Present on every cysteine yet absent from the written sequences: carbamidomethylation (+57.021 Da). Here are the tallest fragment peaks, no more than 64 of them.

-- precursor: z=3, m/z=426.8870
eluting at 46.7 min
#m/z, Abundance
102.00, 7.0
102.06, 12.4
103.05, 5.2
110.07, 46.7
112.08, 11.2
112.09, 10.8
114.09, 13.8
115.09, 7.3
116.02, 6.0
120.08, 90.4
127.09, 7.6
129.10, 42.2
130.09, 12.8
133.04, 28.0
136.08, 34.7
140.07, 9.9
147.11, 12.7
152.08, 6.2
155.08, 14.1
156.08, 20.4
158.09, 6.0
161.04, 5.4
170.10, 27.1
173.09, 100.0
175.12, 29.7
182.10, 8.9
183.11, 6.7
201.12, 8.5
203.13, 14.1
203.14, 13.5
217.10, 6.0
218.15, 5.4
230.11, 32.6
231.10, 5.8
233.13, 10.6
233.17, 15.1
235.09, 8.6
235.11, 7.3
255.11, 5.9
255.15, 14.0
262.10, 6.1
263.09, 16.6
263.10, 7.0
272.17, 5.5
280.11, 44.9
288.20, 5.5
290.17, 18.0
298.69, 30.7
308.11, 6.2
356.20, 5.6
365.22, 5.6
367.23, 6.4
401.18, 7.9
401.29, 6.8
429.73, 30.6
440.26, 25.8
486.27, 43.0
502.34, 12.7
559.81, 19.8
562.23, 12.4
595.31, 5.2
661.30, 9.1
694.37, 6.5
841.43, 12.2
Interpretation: CFIFDRPAPR
Probability correct: 0.99
Error: +4.1 ppm
Backbone bonds with an ion: 8 of 9
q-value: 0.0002
From protein: Guanylate binding protein 1 (GBP1, F7D8W6)
Location: 233-242
Precursor neutral mass: 1277.639 Da
Explained peaks: 175.12 (y1), 272.17 (y2), 440.26 (y4), 298.69 (y5++), 356.20 (y6++), 429.73 (y7++), 486.27 (y8++), 559.81 (y9++), 308.11 (b2), 158.09 (y1-NH3), 255.15 (y2-NH3), 290.17 (y5-NH3++), 694.37 (y6-NH3), 841.43 (y7-NH3), 133.04 (a1), 280.11 (a2), 112.09 (immonium R-NH3), 120.08 (immonium F)

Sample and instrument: Species sampled: Equus caballus. The sample: material: synovial fluid; extract: ProteoMiner depleted. Protease for the digest: trypsin. Analysis was carried out on Q Exactive.